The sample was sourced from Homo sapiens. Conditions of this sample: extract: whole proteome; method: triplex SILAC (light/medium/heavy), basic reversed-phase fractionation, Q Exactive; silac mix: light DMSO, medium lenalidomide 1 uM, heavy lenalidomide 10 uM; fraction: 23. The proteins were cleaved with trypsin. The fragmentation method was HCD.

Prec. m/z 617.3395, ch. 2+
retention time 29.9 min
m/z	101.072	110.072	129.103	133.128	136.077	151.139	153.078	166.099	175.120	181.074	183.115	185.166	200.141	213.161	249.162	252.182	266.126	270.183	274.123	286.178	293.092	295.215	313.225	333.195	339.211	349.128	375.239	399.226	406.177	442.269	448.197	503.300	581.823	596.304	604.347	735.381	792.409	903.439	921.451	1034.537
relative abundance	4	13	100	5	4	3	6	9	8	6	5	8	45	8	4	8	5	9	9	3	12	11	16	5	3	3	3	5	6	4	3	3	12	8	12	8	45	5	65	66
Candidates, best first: {"AKIEGMTQSLR": 0.99}
PTMs: none | Error: +7.9 ppm | Backbone bonds with an ion: 9 of 10 | Organism: Homo sapiens | Stretches of unproven order: S9-L10
Explained peaks: Imm-Q 101.072, y(1) 175.120, b(2)-NH3 183.115, b(2) 200.141, b(3)-H2O 295.215, b(3) 313.225, y(3) 375.239, b(4) 442.269, y(4) 503.300, y(10)++ 581.823, y(5) 604.347, y(6) 735.381, y(7) 792.409, y(8)-H2O 903.439, y(8) 921.451, y(9) 1034.537